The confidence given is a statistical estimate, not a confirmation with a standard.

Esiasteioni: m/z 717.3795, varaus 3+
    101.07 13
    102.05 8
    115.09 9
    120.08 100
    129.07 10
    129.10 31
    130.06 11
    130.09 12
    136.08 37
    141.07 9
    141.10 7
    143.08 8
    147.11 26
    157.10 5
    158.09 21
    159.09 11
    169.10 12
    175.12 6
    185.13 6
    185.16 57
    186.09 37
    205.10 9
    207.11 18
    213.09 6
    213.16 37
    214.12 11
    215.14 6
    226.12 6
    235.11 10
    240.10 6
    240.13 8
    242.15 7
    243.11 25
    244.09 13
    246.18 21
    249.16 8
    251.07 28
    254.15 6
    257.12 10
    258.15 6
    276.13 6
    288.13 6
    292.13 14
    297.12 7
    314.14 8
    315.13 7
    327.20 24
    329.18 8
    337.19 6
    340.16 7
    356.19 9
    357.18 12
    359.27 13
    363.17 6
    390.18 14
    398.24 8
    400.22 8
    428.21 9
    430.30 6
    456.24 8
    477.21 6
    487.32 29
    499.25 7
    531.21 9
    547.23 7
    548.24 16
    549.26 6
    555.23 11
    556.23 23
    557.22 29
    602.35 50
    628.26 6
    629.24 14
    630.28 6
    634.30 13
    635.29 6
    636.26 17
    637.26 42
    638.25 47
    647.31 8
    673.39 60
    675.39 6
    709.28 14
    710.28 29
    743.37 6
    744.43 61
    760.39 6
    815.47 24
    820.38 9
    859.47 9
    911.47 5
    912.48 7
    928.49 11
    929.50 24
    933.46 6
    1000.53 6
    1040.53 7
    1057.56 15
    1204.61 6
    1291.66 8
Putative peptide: IVNAGFTGVSFGANAAAN[Deamidated]GAIVK
Reliability: 99%
Could also be: n/a
Modified residues: deamidation on N18
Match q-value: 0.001
Organism: Chlorella vulgaris
Precursor neutral mass: 2149.117 Da
Order not fixed by the main ion series: I1-V2, G5-G8
Matched peaks: 101.07 [int AG-CO] | 115.09 [int AA-CO] | 120.08 [imm. F] | 129.07 [int AG] | 129.10 [y1-H2O] | 130.09 [y1-NH3] | 143.08 [int AA] | 147.11 [y1] | 157.10 [int GV] | 158.09 [int NA-CO] | 185.13 [int AI] | 185.16 [a2] | 186.09 [int NA] | 205.10 [int GF] | 207.11 [int SF-CO] | 213.16 [b2] | 214.12 [int VN] | 235.11 [int SF] | 240.13 [int TGV-H2O] | 242.15 [int GAI] | 243.11 [int NAG] | 244.09 [int AN[Deamidated]G] | 246.18 [y2] | 257.12 [int ANA] | 258.15 [int TGV] | 276.13 [int AGF] | 292.13 [int SFG] | 314.14 [int GANA] | 315.13 [int AAN[Deamidated]G] | 327.20 [b3] | 357.18 [int N[Deamidated]GAI] | 359.27 [y3] | 363.17 [int GFTG] | 390.18 [int NAGF] | 398.24 [b4] | 430.30 [y4] | 487.32 [y5] | 602.35 [y6] | 673.39 [y7] | 743.37 [b8-NH3] | 744.43 [y8] | 760.39 [b8] | 815.47 [y9] | 859.47 [b9] | 912.48 [y20++] | 928.49 [b10-H2O] | 929.50 [y10] | 1000.53 [y11] | 1040.53 [y12-NH3] | 1057.56 [y12] | 1204.61 [y13] | 1291.66 [y14]

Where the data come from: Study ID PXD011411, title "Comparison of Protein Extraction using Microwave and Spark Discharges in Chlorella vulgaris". Taxonomy: Chlorella vulgaris. Sample details: material: whole cells; treatment: spark discharge; extract: pellet; time: directly processed. The proteins underwent trypsin digestion. How were the spectra acquired? On Q Exactive, using HCD.